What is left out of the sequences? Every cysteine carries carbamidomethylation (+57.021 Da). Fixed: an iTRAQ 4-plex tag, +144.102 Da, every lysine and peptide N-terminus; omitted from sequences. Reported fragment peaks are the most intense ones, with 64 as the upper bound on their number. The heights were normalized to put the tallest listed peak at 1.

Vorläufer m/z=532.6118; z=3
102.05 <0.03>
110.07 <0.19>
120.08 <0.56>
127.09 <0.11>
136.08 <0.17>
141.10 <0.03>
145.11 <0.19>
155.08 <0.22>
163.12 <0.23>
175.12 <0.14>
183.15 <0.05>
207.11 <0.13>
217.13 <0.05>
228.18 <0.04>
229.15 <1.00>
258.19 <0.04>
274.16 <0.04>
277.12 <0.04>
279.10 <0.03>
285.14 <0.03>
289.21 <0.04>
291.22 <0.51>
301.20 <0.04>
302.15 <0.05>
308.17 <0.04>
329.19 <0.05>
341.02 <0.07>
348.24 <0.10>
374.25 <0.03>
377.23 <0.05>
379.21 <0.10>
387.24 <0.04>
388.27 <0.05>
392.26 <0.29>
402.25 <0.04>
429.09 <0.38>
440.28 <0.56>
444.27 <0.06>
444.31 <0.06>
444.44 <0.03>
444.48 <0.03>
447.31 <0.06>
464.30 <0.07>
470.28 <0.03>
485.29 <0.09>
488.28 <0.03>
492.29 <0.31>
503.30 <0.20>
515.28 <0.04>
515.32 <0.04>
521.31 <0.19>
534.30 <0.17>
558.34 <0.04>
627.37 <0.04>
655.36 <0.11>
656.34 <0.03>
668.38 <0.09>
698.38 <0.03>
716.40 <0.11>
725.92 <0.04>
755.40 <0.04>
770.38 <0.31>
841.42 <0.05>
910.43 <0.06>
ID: YALYDASFETK
Match confidence: 99%
Lower-ranked matches: -
PTMs: only the fixed ones | Elemental formula: C69[13C]6H110N14[15N]2O22 | Matched intensity: 42% | Backbone bonds with an ion: 10 of 10 | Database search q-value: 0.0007 | From protein: Destrin (DSTN, P60981) | Protein positions: 82-92 | Observed mass: 1594.814 Da
Ion assignments: 291.22: y1 | 392.26: y2 | 521.31: y3 | 668.38: y4 | 755.40: y5 | 308.17: b1 | 379.21: b2 | 492.29: b3 | 655.36: b4 | 770.38: b5 | 841.42: b6 | 374.25: y2-H2O | 503.30: y3-H2O | 910.43: b7-H2O | 464.30: a3 | 627.37: a4 | 102.05: E immonium | 120.08: F immonium | 136.08: Y immonium | 145.11: intact tag

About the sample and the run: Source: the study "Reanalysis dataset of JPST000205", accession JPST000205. The sample originates from Homo sapiens. Sample details: strain: HCT116; material: cells; health: colorectal cancer; itraq mix: metastatic clone (116, 117) vs non-metastatic parent clone (114, 115). The protease used was trypsin. The measurements were made on LTQ Orbitrap Velos.